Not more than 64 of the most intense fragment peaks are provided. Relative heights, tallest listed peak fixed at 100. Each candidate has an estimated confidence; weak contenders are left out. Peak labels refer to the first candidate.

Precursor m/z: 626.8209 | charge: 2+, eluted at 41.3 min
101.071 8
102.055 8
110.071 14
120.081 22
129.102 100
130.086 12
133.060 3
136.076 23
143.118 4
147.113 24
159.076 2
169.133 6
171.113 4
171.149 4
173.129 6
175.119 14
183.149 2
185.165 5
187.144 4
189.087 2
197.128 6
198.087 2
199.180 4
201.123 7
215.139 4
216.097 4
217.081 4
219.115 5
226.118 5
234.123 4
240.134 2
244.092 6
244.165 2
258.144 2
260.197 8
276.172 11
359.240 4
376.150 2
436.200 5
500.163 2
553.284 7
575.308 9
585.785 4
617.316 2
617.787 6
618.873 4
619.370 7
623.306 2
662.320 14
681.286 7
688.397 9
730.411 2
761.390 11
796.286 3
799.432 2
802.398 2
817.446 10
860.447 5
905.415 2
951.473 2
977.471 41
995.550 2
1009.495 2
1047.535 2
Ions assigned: [(977.471, "y8"), (120.081, "immonium F"), (175.119, "y1"), (276.172, "b2"), (817.446, "y7"), (575.308, "y5"), (688.397, "y6"), (102.055, "immonium E"), (553.284, "y9^2"), (436.200, "b3"), (359.240, "y3"), (799.432, "y7-H2O")]
Leading candidate: FKC[Carbamidomethyl]EITDLAR
Probability: 99%
Alternative assignments: none
Modifications: carbamidomethylation on C3 | Theoretical neutral mass: 1251.6282 Da | Precursor mass error: -0.7 ppm | Cleavages seen: 7 of 9 | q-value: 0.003 | Order not shown by the fragments: T6-D7, L8-A9

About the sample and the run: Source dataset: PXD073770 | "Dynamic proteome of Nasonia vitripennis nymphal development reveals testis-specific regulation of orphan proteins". Organism of origin: Nasonia vitripennis. The digest was prepared with trypsin. The measurements were made on Q Exactive HF.